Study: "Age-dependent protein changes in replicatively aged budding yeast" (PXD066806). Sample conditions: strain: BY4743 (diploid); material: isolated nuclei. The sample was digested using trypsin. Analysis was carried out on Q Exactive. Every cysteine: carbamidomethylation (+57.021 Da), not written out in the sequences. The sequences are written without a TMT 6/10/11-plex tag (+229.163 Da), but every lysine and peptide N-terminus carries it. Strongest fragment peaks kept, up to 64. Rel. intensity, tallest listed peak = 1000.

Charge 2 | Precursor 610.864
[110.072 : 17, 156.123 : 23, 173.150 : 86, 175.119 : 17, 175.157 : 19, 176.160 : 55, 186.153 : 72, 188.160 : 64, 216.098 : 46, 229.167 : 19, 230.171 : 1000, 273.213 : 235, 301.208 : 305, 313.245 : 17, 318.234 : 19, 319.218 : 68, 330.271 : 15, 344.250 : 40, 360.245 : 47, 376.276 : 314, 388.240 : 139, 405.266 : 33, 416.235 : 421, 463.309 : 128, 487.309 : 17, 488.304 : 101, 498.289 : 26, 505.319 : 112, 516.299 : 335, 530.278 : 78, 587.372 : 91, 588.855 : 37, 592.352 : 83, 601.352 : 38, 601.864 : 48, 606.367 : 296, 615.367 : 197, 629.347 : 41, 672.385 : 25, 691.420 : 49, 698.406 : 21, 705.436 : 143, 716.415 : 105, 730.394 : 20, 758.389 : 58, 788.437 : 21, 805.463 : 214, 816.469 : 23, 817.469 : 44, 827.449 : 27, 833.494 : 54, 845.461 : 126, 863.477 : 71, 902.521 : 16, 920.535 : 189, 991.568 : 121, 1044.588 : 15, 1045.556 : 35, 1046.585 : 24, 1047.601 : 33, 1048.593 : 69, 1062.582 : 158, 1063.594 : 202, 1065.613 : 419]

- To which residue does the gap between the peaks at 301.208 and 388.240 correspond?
  The match is serine (S): gap 87.032, residue mass 87.032.

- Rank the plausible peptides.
  1) ASQVTEK [confident, 99%]

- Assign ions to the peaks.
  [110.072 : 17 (none), 156.123 : 23 (none), 173.150 : 86 (none), 175.119 : 17 (none), 175.157 : 19 (none), 176.160 : 55 (none), 186.153 : 72 (none), 188.160 : 64 (none), 216.098 : 46 (int SQ), 229.167 : 19 (none), 230.171 : 1000 (intact tag), 273.213 : 235 (a1), 301.208 : 305 (b1), 313.245 : 17 (none), 318.234 : 19 (none), 319.218 : 68 (none), 330.271 : 15 (none), 344.250 : 40 (none), 360.245 : 47 (a2), 376.276 : 314 (y1), 388.240 : 139 (b2), 405.266 : 33 (none), 416.235 : 421 (none), 463.309 : 128 (none), 487.309 : 17 (y2-H2O), 488.304 : 101 (a3), 498.289 : 26 (b3-H2O), 505.319 : 112 (y2), 516.299 : 335 (b3), 530.278 : 78 (none), 587.372 : 91 (a4), 588.855 : 37 (none), 592.352 : 83 (none), 601.352 : 38 (none), 601.864 : 48 (p-H2O++), 606.367 : 296 (y3), 615.367 : 197 (b4), 629.347 : 41 (none), 672.385 : 25 (none), 691.420 : 49 (none), 698.406 : 21 (b5-H2O), 705.436 : 143 (y4), 716.415 : 105 (b5), 730.394 : 20 (none), 758.389 : 58 (none), 788.437 : 21 (none), 805.463 : 214 (none), 816.469 : 23 (y5-NH3), 817.469 : 44 (none), 827.449 : 27 (b6-H2O), 833.494 : 54 (y5), 845.461 : 126 (b6), 863.477 : 71 (none), 902.521 : 16 (y6-H2O), 920.535 : 189 (y6), 991.568 : 121 (none), 1044.588 : 15 (none), 1045.556 : 35 (none), 1046.585 : 24 (none), 1047.601 : 33 (none), 1048.593 : 69 (none), 1062.582 : 158 (none), 1063.594 : 202 (none), 1065.613 : 419 (none)]

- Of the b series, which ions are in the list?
  b1, b2, b3, b4, b5 and b6.

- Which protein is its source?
  Large ribosomal subunit protein uL29A (RPL35A, P0CX84), residues 97 to 103.